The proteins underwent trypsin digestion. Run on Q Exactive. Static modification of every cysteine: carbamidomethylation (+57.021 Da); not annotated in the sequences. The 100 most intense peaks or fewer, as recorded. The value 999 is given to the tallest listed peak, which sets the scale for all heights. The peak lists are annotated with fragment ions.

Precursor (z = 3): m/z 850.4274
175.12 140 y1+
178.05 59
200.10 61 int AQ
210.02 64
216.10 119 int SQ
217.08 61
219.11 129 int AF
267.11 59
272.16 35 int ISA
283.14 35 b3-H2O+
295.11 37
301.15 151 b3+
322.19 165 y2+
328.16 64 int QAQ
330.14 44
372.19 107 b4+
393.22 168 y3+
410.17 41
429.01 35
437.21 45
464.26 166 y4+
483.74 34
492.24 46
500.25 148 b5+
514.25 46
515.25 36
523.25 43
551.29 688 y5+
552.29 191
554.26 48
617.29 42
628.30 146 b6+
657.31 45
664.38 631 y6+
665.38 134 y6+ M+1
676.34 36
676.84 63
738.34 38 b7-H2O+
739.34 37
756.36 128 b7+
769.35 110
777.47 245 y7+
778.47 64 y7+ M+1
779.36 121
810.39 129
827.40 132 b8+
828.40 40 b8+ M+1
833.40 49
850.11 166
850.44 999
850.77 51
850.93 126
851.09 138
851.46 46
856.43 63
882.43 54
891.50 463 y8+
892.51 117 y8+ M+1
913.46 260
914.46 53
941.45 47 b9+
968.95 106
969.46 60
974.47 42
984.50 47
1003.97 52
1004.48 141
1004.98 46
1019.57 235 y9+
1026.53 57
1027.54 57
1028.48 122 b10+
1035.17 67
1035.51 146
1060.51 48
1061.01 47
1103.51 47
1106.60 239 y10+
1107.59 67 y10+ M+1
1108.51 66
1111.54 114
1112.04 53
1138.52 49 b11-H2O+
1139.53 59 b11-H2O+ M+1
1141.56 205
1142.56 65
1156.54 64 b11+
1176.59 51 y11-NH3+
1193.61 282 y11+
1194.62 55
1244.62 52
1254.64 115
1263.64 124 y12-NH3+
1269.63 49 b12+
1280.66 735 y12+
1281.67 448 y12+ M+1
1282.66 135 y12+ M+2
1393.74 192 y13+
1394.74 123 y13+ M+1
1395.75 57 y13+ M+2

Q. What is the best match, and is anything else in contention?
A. TAQAQQQANSQISSSQNLISAAFR [near certain]
Likely co-fragmented peptide: SEAGTLDLGAQYFTAR [z=2] - 217.08 b2+ | 856.43 y7+ | 913.46 y8+ | 1026.53 y9+ | 1141.56 y10+